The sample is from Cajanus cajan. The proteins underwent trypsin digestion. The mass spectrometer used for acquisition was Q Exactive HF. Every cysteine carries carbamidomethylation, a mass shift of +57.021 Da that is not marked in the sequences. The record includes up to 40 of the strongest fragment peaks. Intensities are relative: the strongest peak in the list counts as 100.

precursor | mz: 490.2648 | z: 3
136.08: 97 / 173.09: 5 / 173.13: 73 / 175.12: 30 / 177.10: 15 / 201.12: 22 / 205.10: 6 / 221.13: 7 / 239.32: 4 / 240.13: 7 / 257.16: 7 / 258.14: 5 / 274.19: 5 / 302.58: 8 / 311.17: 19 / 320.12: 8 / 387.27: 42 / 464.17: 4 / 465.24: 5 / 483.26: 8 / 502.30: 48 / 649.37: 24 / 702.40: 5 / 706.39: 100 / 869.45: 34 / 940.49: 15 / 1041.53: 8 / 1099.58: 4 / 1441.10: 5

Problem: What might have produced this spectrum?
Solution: SLAGVTAYGFDLVR, 0.99

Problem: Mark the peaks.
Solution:
136.08: immonium Y
173.09: int TA
173.13: a2
175.12: y1
177.10: int GF-CO
201.12: b2
205.10: int GF
240.13: int GVT-H2O
257.16: y2-NH3
258.14: int GVT
274.19: y2
311.17: b4-H2O
320.12: int GFD
387.27: y3
502.30: y4
649.37: y5
706.39: y6
869.45: y7
940.49: y8
1041.53: y9

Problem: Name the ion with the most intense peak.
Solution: m/z 706.39 is assigned as y6, that is, the last 6 residues (GFDLVR), charge 1+.